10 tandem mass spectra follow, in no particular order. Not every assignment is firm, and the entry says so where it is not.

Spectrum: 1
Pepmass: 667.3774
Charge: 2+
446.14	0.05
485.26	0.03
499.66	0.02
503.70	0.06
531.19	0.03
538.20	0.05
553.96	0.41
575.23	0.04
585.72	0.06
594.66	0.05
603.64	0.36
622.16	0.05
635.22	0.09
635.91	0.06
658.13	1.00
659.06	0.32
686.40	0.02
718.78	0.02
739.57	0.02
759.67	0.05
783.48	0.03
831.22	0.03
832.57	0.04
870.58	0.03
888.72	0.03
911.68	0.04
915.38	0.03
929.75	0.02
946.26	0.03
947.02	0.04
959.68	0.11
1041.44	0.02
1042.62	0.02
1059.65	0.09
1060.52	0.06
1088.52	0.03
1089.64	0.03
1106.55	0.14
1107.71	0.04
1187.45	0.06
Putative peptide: KVFAENKEIQK - confident
Calculated monoisotopic mass: 1332.7402 Da
Mass error: +0.1 ppm
Order not shown by the fragments: N6-I9, Q10-K11
Fragment annotation:
446.14	b4
553.96	y9 2+
575.23	b5
603.64	y10 2+
658.13	parent-H2O 2+
870.58	y7-H2O
959.68	y8
1041.44	b9-H2O
1042.62	b9-NH3
1059.65	b9
1060.52	b9 M+1
1088.52	y9-H2O
1106.55	y9
1107.71	y9 M+1

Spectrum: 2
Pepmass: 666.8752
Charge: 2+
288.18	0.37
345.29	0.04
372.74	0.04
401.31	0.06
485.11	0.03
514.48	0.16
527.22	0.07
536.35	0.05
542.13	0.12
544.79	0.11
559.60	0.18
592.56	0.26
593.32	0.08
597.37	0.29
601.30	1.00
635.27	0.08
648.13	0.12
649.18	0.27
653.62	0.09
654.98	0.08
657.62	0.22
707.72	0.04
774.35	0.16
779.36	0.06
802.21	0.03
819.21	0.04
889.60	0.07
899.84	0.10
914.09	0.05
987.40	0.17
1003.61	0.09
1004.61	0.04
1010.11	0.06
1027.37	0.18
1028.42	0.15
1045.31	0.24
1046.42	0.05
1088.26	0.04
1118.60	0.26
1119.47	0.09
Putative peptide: no confident match

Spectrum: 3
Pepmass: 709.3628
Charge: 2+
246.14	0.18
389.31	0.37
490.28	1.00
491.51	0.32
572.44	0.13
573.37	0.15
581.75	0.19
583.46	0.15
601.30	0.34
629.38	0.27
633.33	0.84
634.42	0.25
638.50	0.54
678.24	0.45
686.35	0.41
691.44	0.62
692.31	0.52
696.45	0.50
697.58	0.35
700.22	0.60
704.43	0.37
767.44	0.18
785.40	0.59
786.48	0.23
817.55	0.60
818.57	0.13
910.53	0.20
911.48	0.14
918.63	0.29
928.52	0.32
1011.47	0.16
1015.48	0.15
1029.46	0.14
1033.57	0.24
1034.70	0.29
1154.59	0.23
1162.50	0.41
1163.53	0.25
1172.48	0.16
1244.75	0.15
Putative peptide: no confident match

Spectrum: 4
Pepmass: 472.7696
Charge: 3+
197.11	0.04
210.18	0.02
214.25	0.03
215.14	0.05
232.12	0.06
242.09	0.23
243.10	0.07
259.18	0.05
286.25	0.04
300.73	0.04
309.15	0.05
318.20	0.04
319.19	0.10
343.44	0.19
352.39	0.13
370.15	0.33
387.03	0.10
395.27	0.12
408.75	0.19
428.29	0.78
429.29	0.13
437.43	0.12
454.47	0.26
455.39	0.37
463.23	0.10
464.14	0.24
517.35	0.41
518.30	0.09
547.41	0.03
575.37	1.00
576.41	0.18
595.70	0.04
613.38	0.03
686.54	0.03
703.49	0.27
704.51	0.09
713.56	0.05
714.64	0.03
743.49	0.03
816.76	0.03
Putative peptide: unknown

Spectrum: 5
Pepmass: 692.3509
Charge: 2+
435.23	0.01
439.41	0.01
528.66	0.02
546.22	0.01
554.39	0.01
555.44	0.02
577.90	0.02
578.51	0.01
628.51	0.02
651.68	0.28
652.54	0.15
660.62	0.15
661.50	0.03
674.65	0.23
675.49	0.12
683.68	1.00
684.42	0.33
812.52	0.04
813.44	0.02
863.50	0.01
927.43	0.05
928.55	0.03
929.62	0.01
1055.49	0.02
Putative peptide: QTVKDTM(ox)EFIR - confident
Calculated monoisotopic mass: 1382.6864 Da
Mass error: +0.6 ppm
Order not shown by the fragments: Q1-T2, T6-E8, F9-R11
Fragment annotation:
435.23	y3
555.44	b5-NH3
577.90	y9 2+
683.68	parent-H2O 2+
812.52	y6
813.44	y6 M+1
927.43	y7
928.55	y7 M+1
1055.49	y8

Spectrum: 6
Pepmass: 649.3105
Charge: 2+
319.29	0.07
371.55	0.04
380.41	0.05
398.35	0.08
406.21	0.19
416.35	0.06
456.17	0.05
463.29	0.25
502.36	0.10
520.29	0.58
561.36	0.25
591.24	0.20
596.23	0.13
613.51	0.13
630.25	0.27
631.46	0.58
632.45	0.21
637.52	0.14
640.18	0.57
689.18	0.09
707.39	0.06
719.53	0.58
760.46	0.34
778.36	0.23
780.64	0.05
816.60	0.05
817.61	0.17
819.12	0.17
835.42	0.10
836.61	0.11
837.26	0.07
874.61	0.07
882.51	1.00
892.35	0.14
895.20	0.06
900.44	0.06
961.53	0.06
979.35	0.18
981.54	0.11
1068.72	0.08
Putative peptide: ELYWDAMLEK - tentative
Fragment annotation:
406.21	b3
502.36	y4-H2O
520.29	y4
591.24	y5
640.18	parent-H2O 2+
707.39	b5
778.36	b6
892.35	y7

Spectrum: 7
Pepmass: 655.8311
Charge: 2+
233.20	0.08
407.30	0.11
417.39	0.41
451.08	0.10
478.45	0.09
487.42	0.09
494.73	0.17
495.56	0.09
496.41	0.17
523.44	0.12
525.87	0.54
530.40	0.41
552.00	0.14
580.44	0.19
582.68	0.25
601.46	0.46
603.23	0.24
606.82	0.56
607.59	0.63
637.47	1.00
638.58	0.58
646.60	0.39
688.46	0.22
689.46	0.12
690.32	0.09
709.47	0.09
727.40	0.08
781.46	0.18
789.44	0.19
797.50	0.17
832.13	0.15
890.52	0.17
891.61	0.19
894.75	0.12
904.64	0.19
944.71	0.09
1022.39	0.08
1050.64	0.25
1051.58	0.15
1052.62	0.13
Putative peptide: FIC(cam)TTSAIQNR - confident
Calculated monoisotopic mass: 1309.6449 Da
Mass error: +2.1 ppm
Order not shown by the fragments: N10-R11
Fragment annotation:
233.20	a2
417.39	y3
525.87	y9 2+
530.40	y4
582.68	y10 2+
601.46	y5
646.60	parent-H2O 2+
688.46	y6
689.46	y6 M+1
781.46	b7
789.44	y7
890.52	y8
1022.39	b9
1050.64	y9
1051.58	y9 M+1

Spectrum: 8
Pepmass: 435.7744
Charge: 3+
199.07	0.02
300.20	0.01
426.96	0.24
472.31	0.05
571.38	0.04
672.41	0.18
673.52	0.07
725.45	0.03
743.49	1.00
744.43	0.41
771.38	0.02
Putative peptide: no reliable match

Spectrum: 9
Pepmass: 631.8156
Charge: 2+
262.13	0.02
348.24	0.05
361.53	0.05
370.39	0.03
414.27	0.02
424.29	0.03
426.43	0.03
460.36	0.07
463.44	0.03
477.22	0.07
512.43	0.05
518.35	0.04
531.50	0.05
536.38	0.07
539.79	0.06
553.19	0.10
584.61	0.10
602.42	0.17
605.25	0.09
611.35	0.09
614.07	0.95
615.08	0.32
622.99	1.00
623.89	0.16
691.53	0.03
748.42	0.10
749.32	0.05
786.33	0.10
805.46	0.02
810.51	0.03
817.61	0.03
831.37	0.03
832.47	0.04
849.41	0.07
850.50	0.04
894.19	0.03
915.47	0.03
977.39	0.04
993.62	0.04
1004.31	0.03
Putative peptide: unassigned

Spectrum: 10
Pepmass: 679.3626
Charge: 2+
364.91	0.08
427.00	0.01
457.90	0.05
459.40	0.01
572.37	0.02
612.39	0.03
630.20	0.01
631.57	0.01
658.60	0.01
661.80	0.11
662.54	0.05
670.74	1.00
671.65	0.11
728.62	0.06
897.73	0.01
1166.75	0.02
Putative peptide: unidentified

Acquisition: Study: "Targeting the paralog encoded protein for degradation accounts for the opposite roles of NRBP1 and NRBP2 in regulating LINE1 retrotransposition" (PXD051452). The sample was prepared from Homo sapiens. For digestion, trypsin was used. Fragments were measured at unit resolution, so match them within 0.5 m/z.